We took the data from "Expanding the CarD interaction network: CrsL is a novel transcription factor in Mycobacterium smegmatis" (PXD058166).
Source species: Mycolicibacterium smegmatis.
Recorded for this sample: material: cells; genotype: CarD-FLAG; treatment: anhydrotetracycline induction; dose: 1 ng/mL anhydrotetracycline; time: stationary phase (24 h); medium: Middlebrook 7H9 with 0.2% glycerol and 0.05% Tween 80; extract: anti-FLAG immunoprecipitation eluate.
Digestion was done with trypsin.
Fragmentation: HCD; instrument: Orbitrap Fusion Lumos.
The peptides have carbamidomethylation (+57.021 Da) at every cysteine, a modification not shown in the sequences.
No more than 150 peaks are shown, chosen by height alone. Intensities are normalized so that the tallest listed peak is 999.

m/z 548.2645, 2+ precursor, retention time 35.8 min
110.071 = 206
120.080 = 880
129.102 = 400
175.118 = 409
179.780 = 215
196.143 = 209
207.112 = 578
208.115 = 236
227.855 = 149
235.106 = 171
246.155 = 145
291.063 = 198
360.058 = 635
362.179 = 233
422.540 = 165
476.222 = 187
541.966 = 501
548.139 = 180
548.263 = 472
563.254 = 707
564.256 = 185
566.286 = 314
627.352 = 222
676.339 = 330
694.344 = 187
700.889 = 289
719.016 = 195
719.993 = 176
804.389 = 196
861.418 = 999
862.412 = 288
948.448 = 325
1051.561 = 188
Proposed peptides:
1) FSGGAISWDR (near certain)
Mods: none; Calculated mass: 1094.5145 Da; Precursor mass error: -0.1 ppm; Intensity explained: 51%; Cleavages seen: 7 of 9; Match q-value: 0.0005; Stretches of unproven order: G4-A5, W8-D9
Fragment ions: [(861.418, "y(8)"), (120.080, "Imm-F"), (563.254, "y(4)"), (207.112, "a(2)"), (548.263, "prec 2+"), (175.118, "y(1)"), (676.339, "y(5)"), (948.448, "y(9)"), (804.389, "y(7)"), (476.222, "y(3)"), (564.256, "y(4) iso1"), (235.106, "b(2)")]